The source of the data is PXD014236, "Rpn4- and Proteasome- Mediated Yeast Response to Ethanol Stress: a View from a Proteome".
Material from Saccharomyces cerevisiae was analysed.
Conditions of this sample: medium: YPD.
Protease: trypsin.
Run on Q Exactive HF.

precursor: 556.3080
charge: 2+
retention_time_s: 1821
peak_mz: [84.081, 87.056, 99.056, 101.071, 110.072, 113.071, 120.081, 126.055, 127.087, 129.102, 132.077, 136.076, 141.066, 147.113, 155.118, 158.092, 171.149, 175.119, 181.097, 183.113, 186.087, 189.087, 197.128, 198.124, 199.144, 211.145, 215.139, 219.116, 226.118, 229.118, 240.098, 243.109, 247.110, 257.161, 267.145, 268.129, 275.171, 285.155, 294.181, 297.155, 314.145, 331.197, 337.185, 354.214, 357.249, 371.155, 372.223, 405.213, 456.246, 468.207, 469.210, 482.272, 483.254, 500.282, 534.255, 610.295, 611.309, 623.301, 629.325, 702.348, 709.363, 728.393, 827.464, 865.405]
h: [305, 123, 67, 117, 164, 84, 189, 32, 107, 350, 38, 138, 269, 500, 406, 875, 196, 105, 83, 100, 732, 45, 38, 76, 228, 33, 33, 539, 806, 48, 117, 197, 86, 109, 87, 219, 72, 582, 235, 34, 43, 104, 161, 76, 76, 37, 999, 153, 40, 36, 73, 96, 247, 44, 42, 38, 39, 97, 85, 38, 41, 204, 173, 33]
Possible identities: {"NAVVVEQPQK": 0.99}
Modifications: none; Cleavages seen: 8 of 9; Protein's organism: Saccharomyces cerevisiae; Specificity: one end was not made by the enzyme; Order not fixed by the main ion series: N1-A2
Ion assignments: imm K-NH3 (84.081); a1 (87.056); imm Q (101.071); y1-H2O (129.102); y1 (147.113); a2 (158.092); int VV-CO (171.149); b2 (186.087); int QP-CO (198.124); int VV (199.144); int QP (226.118); int VE (229.118); a3 (257.161); b3-H2O (267.145); b3-NH3 (268.129); y2 (275.171); b3 (285.155); y3-H2O (354.214); y3 (372.223); int VVEQ (456.246); y4-H2O (482.272); y4-NH3 (483.254); y4 (500.282); y5-H2O (611.309); y5 (629.325); y6 (728.393); y7 (827.464)